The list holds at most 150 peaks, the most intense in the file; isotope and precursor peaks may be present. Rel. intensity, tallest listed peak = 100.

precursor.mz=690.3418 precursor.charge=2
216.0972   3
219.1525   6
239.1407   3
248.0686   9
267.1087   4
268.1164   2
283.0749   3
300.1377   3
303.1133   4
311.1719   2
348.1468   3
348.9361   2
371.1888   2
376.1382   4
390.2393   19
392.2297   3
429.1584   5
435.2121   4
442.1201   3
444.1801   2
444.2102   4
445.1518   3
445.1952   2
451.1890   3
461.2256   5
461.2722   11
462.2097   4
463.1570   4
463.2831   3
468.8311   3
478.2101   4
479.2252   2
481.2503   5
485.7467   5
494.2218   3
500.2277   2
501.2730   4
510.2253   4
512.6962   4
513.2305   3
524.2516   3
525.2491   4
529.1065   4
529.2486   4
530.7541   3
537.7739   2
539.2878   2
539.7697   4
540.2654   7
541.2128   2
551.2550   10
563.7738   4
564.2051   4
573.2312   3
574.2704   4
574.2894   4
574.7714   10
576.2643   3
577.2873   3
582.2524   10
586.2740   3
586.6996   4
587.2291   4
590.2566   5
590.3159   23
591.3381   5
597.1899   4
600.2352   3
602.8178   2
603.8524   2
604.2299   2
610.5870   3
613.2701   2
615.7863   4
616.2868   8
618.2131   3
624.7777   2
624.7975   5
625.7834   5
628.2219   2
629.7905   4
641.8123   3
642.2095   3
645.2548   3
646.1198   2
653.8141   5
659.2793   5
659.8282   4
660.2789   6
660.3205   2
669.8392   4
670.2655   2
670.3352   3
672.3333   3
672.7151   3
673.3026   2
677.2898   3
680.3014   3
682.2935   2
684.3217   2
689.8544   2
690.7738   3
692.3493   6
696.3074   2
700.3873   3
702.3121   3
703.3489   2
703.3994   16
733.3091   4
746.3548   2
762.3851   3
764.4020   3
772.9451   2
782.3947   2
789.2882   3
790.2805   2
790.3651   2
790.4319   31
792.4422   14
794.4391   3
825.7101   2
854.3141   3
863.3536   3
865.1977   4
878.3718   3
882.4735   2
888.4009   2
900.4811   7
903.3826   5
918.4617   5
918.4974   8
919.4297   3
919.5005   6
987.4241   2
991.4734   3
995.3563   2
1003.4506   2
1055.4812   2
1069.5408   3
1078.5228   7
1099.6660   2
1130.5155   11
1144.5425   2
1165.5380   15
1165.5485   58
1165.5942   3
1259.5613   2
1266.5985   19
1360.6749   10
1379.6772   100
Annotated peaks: 390.2393 is y4, 461.2722 is y5 +A, 590.3159 is y6 +E, 703.3994 is y7 +L, 790.4319 is y8 +S, 918.4974 is y9 +Q, 1078.5228 is y10 +C[Carbamidomethyl], 539.7697 is y10^2, 1165.5485 is y11 +S, 1266.5985 is y12 +T, 462.2097 is b4, 590.2566 is b5 +Q, 677.2898 is b6 +S, 790.3651 is b7 +L, 919.4297 is b8 +E, 900.4811 is y9-H2O, 530.7541 is y10-H2O^2, 574.2704 is y11-H2O^2, 574.7714 is y11-NH3^2, 624.7975 is y12-H2O^2, 573.2312 is b5-NH3, 659.2793 is b6-H2O, 660.2789 is b6-NH3, 1144.5425 is b11-H2O, 762.3851 is a7, 1379.6772 is precursor, 919.5005 is y9 isotope
Proposed sequence: ITSC[Carbamidomethyl]QSLEATAAK - 0.99
Modifications: carbamidomethylation on C4; Chemical formula: C56H98N16O22S; Precursor error: -5.2 ppm; Intensity explained: 45%; Cleavages seen: 9 of 12; Source protein: Parvulin-like PPIase (CCNA_01759, A0A0H3C8Y4); Protein positions: 344-356; Neutral mass: 1378.669 Da; Residues the ladder does not order: T10-K13

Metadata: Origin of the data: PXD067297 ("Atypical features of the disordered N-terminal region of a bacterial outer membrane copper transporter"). Species sampled: Caulobacter vibrioides NA1000. The sample: strain: NA1000; medium: PYE. Digestion of the proteins employed trypsin. The measurements were made on timsTOF Pro.